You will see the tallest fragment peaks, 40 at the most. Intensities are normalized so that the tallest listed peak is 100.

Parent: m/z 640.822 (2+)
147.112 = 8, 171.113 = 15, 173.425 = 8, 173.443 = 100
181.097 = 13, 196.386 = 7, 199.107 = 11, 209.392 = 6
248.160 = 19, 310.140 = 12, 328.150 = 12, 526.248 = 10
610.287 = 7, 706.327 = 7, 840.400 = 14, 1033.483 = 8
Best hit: (+26)-ATEIAKDYDTK
Confidence: probable
PTMs: an acetaldehyde adduct on the N-terminus
Calculated mass: 1279.6296 Da
Share of listed intensity explained: 47%
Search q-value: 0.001
Species: Clostridioides difficile
Observed mass: 1279.629 Da
Matched peaks:
  147.112 y(1)
  248.160 y(2)
  526.248 y(4)
  840.400 y(7)
  199.107 b(2)
  328.150 b(3)
  1033.483 b(9)
  181.097 b(2)-H2O
  310.140 b(3)-H2O
  171.113 a(2)

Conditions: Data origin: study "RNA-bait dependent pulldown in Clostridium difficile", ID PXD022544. Taxonomy: Clostridioides difficile 630. RNA-binding proteins of Clostridium difficile strain 630 were captured from cell lysate with biotinylated bait RNAs on streptavidin beads and identified by mass spectrometry. The sample: strain: 630; material: cell lysate; extract: RNA-bait pull-down eluate (streptavidin beads). Proteolysis: trypsin. Data were collected with HCD fragmentation on Orbitrap Fusion.